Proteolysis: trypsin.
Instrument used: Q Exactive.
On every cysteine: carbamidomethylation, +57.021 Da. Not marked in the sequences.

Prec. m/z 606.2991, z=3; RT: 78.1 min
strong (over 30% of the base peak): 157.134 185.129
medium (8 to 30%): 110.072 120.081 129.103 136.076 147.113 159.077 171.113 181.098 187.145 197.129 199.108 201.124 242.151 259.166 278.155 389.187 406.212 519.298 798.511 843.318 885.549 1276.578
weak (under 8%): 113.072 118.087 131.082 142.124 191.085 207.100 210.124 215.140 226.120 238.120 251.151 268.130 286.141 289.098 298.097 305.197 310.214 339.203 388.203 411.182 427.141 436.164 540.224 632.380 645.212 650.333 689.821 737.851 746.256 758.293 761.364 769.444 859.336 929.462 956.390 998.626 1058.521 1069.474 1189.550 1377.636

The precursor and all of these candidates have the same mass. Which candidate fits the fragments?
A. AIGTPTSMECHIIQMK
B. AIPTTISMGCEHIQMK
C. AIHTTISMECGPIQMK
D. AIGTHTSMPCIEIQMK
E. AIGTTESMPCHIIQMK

Selected: A, AIGTPTSMECHIIQMK. Matched fragment ions of the b and y series: 14 for A, 5 for B, 5 for C, 7 for D and 10 for E.

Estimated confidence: 99%
Labelled peaks:
147.11  y1+ +K
278.16  y2+ +M
406.21  y3+ +Q
519.30  y4+ +I
632.38  y5+ +I
769.44  y6+ +H
929.46  y7+ +C
1058.52  y8+ +E
1189.55  y9+ +M
1276.58  y10+ +S
1377.64  y11+ +T
737.85  y12++ +P
185.13  b2+ +AI
242.15  b3+ +G
129.10  y1-H2O+
388.20  y3-H2O+
389.19  y3-NH3+
761.36  b14-H2O++
157.13  a2+
131.08  GT-CO internal
159.08  GT internal
171.11  IG internal
181.10  TP-H2O internal
199.11  TP internal
251.15  HI internal
268.13  PTS-H2O internal
286.14  PTS internal
298.10  CH internal
411.18  CHI internal
427.14  ECH internal
540.22  ECHI internal
110.07  imm. H